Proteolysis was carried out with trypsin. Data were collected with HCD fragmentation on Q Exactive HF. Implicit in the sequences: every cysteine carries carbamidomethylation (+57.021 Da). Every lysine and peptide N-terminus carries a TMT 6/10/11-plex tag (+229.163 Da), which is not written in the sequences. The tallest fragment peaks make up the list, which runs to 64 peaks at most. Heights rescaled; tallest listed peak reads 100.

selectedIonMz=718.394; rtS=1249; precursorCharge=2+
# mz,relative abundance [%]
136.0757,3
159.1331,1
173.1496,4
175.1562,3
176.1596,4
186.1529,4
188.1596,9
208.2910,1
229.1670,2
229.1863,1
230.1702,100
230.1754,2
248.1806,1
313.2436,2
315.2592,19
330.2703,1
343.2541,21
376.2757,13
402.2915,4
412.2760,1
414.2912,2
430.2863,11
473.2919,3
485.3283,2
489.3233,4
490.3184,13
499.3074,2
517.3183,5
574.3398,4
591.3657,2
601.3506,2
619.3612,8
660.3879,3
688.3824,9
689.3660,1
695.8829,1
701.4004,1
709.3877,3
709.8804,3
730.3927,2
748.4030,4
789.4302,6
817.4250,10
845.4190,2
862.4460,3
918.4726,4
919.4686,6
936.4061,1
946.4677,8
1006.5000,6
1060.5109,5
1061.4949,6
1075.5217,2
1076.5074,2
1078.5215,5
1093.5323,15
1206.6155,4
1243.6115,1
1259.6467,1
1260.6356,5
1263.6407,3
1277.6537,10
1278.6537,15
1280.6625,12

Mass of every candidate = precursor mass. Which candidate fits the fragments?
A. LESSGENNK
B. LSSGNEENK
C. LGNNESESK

B, LSSGNEENK. Matched b and y ion counts: 6 for A, 16 for B and 4 for C.

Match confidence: 0.99
Interpreted peaks: 230.1702 (cleaved tag), 315.2592 (a1), 343.2541 (b1), 376.2757 (y1), 402.2915 (a2), 412.2760 (b2-H2O), 430.2863 (b2), 473.2919 (y2-NH3), 489.3233 (a3), 490.3184 (y2), 499.3074 (b3-H2O), 517.3183 (b3), 574.3398 (b4), 601.3506 (y3-H2O), 619.3612 (y3), 660.3879 (a5), 688.3824 (b5), 709.3877 (parent-H2O++), 709.8804 (parent-NH3++), 730.3927 (y4-H2O), 748.4030 (y4), 789.4302 (a6), 817.4250 (b6), 845.4190 (y5-NH3), 862.4460 (y5), 918.4726 (a7), 919.4686 (y6), 946.4677 (b7), 1006.5000 (y7), 1060.5109 (b8), 1075.5217 (y8-H2O), 1076.5074 (y8-NH3), 1093.5323 (y8)